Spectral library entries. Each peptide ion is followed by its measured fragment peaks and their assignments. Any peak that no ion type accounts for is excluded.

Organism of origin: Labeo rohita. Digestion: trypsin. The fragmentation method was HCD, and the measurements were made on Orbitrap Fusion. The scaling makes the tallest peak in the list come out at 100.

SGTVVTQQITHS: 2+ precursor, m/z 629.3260
110.070 27 imm. H
171.147 7 int. VV-CO
173.127 16 int. TV-CO
183.111 7 int. TV-H2O
199.143 5 int. VV
201.122 15 int. TV
218.111 8 a3+
225.098 5 y2-H2O+
228.096 47 b3-H2O+
239.112 8 int. TH
243.107 22 y2+
246.107 49 b3+
317.179 13 a4+
327.164 58 b4-H2O+
344.154 31 y3+
345.173 30 b4+
358.168 8 int. TQQ
416.249 8 a5+
426.231 10 b5-H2O+
444.242 12 b5+
457.238 23 y4+
471.252 6 int. TQQI
567.281 5 y5-H2O+
585.295 14 y5+
695.348 8 y6-H2O+
696.329 10 y6-NH3+
713.351 17 y6+
796.391 11 y7-H2O+
797.377 6 y7-NH3+
814.398 100 y7+
895.449 9 y8-H2O+
913.465 83 y8+
1012.527 19 y9+
Estimated probability: 0.99

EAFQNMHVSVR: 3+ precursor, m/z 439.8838
101.070 7 imm. Q
102.054 16 a1+
110.070 18 imm. H
120.080 100 imm. F
158.091 5 y1-NH3+
173.090 17 a2+
175.117 32 y1+
183.075 7 b2-H2O+
187.106 11 int. VS
269.105 4 int. MH
274.186 5 y2+
276.132 4 int. FQ
299.175 12 y5++
361.216 21 y3+
421.716 11 y7++
460.284 25 y4+
476.739 10 y8-H2O++
477.233 36 y8-NH3++
597.343 23 y5+
728.385 7 y6+
842.421 13 y7+
Estimated probability: 0.99

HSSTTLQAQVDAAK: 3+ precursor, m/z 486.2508
101.070 15 imm. Q
110.070 40 imm. H
129.101 100 y1-H2O+
130.085 22 y1-NH3+
147.112 38 y1+
200.138 9 y2-H2O+
201.122 21 y2-NH3+
218.149 19 y2+
225.097 13 b2+
289.186 8 y3+
395.166 8 b4-H2O+
404.210 20 y4+
496.212 30 b5-H2O+
503.282 20 y5+
514.223 31 b5+
609.299 15 b6-H2O+
614.313 20 y6-NH3+
627.306 13 b6+
631.335 18 y6+
702.371 30 y7+
830.435 9 y8+
Estimated probability: 0.99